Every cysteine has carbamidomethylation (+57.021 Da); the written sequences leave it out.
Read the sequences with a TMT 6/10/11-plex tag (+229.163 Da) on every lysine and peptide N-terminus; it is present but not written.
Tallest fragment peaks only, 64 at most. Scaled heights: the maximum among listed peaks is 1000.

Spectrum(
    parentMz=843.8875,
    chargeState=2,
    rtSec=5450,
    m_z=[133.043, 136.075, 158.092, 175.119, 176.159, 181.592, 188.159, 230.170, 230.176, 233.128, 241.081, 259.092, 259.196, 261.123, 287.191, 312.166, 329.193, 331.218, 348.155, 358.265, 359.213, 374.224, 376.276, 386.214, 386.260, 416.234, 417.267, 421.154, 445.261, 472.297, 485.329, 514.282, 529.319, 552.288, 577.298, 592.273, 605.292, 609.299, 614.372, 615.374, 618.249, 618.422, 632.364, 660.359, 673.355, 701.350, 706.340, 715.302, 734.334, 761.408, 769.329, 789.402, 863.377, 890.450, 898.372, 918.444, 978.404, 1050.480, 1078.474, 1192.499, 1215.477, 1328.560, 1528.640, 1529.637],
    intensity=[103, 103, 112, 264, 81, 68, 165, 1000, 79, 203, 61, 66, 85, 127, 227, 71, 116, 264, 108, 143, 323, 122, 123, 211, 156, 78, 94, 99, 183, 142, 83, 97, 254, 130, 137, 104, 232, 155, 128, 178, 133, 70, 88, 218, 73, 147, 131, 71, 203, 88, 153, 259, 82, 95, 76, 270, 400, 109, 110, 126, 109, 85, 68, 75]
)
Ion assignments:
* 133.043 = imm C(cam)
* 136.075 = imm Y
* 158.092 = y1-NH3
* 175.119 = y1
* 230.170 = tag ion
* 331.218 = a1
* 348.155 = PYS internal
* 359.213 = b1
* 421.154 = CPY internal
* 472.297 = b2
* 529.319 = b3
* 592.273 = y5-NH3
* 609.299 = y5
* 632.364 = a4
* 660.359 = b4
* 761.408 = a5
* 769.329 = y6
* 789.402 = b5
* 890.450 = a6
* 898.372 = y7
* 918.444 = b6
* 1050.480 = a7
* 1078.474 = b7
* 1215.477 = y10
* 1328.560 = y11
What it could be: {"ELGMEECPYSSR": "99%"}
Modified residues: only the fixed ones; Calculated mass: 1685.7592 Da; Precursor error: +0.7 ppm; Intensity explained: 48%; Stretches of unproven order: P8-S11

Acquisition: The sample under study is from Sus scrofa domesticus. Experimental condition: material: lung tissue; tmt mix: control and hydrogen sulfide inhalation lung samples; fraction: fraction 4. Peptides were generated by digestion with trypsin. Fragmentation by HCD; spectra measured on Orbitrap Fusion Lumos.